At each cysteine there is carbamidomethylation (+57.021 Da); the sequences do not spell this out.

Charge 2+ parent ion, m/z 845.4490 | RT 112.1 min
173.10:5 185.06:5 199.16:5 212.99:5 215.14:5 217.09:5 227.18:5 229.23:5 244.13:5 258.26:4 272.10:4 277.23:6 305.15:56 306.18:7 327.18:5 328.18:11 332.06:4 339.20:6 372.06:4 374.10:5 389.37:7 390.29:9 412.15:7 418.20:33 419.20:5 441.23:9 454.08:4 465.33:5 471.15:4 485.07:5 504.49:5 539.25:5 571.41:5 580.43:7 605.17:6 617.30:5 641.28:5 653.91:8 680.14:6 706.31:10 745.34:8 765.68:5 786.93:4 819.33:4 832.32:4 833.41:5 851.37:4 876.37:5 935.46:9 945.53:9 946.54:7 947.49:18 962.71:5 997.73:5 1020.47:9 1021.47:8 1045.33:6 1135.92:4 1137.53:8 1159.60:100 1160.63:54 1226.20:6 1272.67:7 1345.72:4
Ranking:
- (fo)-YILLPDAMNIELTR	fairly high
Modified residues: formylation on the N-terminus
Elemental formula: C76H124N18O23S
Theoretical neutral mass: 1688.8807 Da
Precursor mass error: +1.6 ppm
Matched intensity: 54%
Backbone bonds with an ion: 7 of 13
Protein match: Nebulin (NEB, P20929)
Position in protein: 2144-2157
Species: Homo sapiens
Peak identities: 258.26 is y2-H2O; 277.23 is a2; 305.15 is b2; 389.37 is y3; 390.29 is a3; 418.20 is b3; 419.20 is b3 isotope; 580.43 is y10 2+; 745.34 is y6; 876.37 is y7; 945.53 is b8; 947.49 is y8; 1159.60 is y10; 1160.63 is y10 isotope; 1272.67 is y11

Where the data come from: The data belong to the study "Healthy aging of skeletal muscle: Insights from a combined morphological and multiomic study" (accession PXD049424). In terms of species, the sample is from Homo sapiens. Experimental condition: material: skeletal muscle biopsy; clinical group: healthy (no neuromuscular disorder); extract: whole tissue protein lysate, tryptic digest. Proteins were cut into peptides with trypsin. Peptides were fragmented with HCD and the spectra were recorded on Orbitrap Fusion Lumos. Fragment tolerance: 0.5 m/z.